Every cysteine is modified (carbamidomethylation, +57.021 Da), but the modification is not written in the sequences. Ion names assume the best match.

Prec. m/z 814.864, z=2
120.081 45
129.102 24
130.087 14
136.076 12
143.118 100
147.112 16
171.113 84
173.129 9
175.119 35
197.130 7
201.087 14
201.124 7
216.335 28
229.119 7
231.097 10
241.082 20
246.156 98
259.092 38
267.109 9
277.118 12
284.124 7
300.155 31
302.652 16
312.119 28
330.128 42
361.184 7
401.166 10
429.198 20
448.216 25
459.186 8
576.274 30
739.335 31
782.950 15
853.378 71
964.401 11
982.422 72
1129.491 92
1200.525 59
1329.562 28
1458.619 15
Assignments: y1 +R = 175.12, y2 +A = 246.16, y3 +D = 361.18, y4 +S = 448.22, y5 +Q = 576.27, y6 +Y = 739.34, y7 +N = 853.38, y8 +E = 982.42, y9 +F = 1129.49, y10 +A = 1200.53, y11 +E = 1329.56, y12 +E = 1458.62, b2 +AV = 171.11, b3 +E = 300.16, b4 +E = 429.20, a2 = 143.12, internal-EA = 201.09, internal-VE-CO = 201.12, internal-VE = 229.12, internal-EE-CO = 231.10, internal-EE-H2O = 241.08, internal-EE = 259.09, internal-FE = 277.12, internal-EEA-H2O = 312.12, internal-EEA = 330.13, immonium F = 120.08, immonium Y = 136.08
Match: AVEEAFENYQSDAR
How sure: 99%
Mods: none
Molecular formula: C69H101N19O27
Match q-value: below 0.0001
Protein match: Dystrophins A:C:F:G:H (EmuJ_000067800, A0A087VXD5)
Residues: 2547-2560

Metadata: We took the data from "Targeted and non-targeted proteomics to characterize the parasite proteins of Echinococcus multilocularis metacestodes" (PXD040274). The specimen is from Echinococcus multilocularis. Recorded for this sample: material: metacestode vesicle tissue; method: nanoLC C18, Q Exactive, data-dependent label-free. For digestion, trypsin was used. Fragment ions were generated by HCD.